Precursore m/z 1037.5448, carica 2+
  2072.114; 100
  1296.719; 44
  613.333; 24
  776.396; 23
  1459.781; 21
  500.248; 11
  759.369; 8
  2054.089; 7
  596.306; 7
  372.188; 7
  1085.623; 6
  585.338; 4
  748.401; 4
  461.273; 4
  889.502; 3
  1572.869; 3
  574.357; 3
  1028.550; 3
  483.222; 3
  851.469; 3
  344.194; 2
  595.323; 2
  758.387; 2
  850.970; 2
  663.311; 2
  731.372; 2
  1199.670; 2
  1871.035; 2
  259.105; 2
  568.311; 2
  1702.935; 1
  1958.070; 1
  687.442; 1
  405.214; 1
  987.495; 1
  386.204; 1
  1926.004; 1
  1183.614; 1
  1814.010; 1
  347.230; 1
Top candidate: N[Deamidated]SGIQIYPNPVSDILNVTK at M+1 (prob. 45%); else NSGIQ[Deamidated]IYPNPVSDILNVTK at M+1 (prob. 45%)
Measured neutral mass: 2073.075 Da (M+1 peak)
Peak identities under the best match:
y3 +VTK: 347.23
y4 +N: 461.27
y5 +L: 574.36
y6 +I: 687.44
y8 +SD: 889.50
y10 +PV: 1085.62
y11 +N: 1199.67
y12 +P: 1296.72
y13 +Y: 1459.78
y14 +I: 1572.87
y15++ +Q: 850.97
y16 +I: 1814.01
y17 +G: 1871.04
y18 +S: 1958.07
b5-H2O: 483.22
b6-H2O: 596.31
b7-H2O: 759.37
int. SGIQ: 386.20
int. QIY: 405.21
y15++ 13C: 851.47

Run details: The sample was obtained from Chryseobacterium nematophagum. Sample details: material: culture supernatant (secreted proteins); genotype: wild type; time: overnight culture; extract: TCA precipitation. Digestion enzyme: trypsin. Spectra were acquired on timsTOF HT.